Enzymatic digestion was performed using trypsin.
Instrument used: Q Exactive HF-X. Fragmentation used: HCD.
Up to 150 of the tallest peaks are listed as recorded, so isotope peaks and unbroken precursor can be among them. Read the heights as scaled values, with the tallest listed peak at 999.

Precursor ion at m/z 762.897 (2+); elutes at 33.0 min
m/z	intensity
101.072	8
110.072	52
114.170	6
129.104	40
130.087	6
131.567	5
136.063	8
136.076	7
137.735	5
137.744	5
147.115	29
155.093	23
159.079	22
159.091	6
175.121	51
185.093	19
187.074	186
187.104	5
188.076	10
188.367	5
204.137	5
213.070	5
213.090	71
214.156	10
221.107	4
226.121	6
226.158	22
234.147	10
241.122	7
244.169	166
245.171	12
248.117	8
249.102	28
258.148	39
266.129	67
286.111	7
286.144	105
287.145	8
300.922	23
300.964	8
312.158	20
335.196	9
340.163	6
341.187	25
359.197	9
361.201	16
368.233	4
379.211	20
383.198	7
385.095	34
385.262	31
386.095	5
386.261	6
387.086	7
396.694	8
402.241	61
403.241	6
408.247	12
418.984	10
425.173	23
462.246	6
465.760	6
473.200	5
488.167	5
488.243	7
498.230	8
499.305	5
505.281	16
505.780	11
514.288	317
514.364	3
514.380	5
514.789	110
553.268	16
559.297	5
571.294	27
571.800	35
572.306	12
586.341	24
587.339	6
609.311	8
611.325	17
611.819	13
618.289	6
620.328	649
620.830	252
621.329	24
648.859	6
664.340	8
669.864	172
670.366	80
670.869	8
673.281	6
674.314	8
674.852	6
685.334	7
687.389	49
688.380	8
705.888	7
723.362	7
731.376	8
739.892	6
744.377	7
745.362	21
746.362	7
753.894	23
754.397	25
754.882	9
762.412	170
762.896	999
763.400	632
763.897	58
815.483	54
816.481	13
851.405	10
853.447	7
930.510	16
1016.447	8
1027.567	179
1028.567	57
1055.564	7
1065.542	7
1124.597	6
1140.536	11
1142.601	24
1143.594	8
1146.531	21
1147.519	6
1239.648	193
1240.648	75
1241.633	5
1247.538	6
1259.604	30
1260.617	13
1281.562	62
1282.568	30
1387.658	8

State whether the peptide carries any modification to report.
No, none to report.

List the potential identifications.
* GEVPDPDKTSNPIR - very high

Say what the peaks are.
ion	m/z
a2	159.079
y1	175.121
internal PD-28	185.093
b2	187.074
b2 iso1	188.076
internal PD	213.090
a3	258.148
b3	286.144
b3 iso1	287.145
internal VPD	312.158
internal PDK	341.187
y3-17	368.233
b4	383.198
y3	385.262
y7^2+	408.247
internal PDPD	425.173
y8^2+	465.760
b5	498.230
y4	499.305
y9-18^2+	505.281
y9-18^2+ iso1	505.780
y9^2+	514.288
y9^2+ iso1	514.789
internal PDPDK	553.268
y10^2+	571.800
y10^2+ iso1	572.306
y5	586.341
y5 iso1	587.339
y11-18^2+	611.325
y11-17^2+	611.819
y11^2+	620.328
y11^2+ iso1	620.830
y11^2+ iso2	621.329
y12^2+	669.864
y12^2+ iso1	670.366
y12^2+ iso2	670.869
y6	687.389
precursor-18^2+	753.894
precursor-18^2+ iso1	754.397
precursor^2+	762.896
precursor^2+ iso1	763.400
precursor^2+ iso2	763.897
y7	815.483
y7 iso1	816.481
y8	930.510
y9	1027.567
y9 iso1	1028.567
b11	1140.536
y10	1142.601
y11	1239.648
y11 iso1	1240.648
Probable second peptide in the scan: HQITENQWEDPK, 2+, precursor 762.87. Ions: y1 147.115, y2 244.169, b2 266.129, y3 359.197, b3 379.211, y4 488.243, b5 609.311, y10 1259.604, b10 1281.562